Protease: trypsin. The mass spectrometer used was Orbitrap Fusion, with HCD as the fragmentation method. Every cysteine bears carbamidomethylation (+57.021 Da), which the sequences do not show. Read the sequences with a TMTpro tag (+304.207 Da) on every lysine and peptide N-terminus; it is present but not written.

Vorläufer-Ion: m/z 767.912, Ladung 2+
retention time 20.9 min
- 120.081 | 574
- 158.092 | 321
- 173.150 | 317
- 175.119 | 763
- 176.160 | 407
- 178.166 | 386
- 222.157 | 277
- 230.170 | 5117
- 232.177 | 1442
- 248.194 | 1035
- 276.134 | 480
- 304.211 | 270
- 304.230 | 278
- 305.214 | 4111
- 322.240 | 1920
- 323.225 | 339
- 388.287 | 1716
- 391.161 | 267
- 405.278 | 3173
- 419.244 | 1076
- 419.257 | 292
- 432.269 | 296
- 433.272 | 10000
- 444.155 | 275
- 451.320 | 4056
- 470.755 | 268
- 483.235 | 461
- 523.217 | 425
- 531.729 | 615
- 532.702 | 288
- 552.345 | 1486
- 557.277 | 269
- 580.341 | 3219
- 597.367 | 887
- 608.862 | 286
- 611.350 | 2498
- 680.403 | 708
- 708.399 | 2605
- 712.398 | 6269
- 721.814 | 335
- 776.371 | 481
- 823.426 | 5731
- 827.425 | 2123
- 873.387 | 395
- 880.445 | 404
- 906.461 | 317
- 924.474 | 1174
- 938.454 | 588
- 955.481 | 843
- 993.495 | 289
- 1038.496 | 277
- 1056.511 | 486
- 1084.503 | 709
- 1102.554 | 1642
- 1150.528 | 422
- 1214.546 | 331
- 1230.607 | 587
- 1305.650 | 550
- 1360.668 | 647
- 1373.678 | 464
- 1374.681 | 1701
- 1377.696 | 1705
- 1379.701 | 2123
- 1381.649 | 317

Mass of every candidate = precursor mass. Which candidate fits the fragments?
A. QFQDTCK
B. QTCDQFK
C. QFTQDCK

QFQDTCK, candidate A. Ion types: b and y; matched: 12 for A, 4 for B and 8 for C.

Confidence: almost certain, 99%
Peak labels: 451.320 is y1+, 611.350 is y2+, 712.398 is y3+, 827.425 is y4+, 955.481 is y5+, 1102.554 is y6+, 433.272 is b1+, 580.341 is b2+, 708.399 is b3+, 823.426 is b4+, 924.474 is b5+, 1084.503 is b6+, 938.454 is y5-NH3+, 906.461 is b5-H2O+, 405.278 is a1+, 552.345 is a2+, 680.403 is a3+, 1056.511 is a6+, 276.134 is internal FQ, 391.161 is internal FQD, 120.081 is F immonium, 305.214 is whole tag